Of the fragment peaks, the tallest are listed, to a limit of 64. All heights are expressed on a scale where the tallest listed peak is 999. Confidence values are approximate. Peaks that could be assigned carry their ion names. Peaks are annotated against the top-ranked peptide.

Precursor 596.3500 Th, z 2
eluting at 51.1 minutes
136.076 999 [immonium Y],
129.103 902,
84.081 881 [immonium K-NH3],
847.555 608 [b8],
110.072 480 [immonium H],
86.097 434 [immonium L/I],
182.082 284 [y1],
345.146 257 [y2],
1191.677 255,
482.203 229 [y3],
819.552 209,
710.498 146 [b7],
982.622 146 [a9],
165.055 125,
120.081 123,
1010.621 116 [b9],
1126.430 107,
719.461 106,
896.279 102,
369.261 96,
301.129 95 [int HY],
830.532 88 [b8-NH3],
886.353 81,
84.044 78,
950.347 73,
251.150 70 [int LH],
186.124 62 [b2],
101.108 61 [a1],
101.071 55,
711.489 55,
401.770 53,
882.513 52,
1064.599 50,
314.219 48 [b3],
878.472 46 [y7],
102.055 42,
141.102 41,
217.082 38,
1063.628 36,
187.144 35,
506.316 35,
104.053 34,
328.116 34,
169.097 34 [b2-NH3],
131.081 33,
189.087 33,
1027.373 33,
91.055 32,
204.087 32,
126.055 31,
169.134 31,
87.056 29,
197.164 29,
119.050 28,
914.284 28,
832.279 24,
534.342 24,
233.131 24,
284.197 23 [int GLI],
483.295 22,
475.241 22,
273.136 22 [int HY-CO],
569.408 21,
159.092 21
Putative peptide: KGKGLILHYY
Estimated confidence: 0.99
PTMs: none
Molecular formula: C58H90N14O13
Mass error: +3.6 ppm
Explained intensity: 61%
Cleavages seen: 5 of 9
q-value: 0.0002
From protein: Guanylate cyclase soluble subunit beta-1 (GUCY1B1, Q02153)
Location: 127-136
Taxon: Homo sapiens
Precursor neutral mass: 1190.685 Da

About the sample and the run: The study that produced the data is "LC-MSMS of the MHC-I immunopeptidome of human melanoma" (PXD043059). The sample was obtained from Homo sapiens. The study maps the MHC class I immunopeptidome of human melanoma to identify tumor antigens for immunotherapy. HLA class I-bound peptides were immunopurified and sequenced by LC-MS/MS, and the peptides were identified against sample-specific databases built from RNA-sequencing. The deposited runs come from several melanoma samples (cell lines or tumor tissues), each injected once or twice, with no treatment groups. Tissue or cell lysis in CHAPS buffer, MHC I immunoprecipitation with W6/32 antibody beads, acid elution, C18 stage-tip peptide isolation; nanoLC-MS/MS on Orbitrap (Q Exactive HF / HF-X), positive mode, data-dependent acquisition. Conditions of this sample: extract: MHC class I immunoprecipitated peptides. There was no protease digestion in this experiment.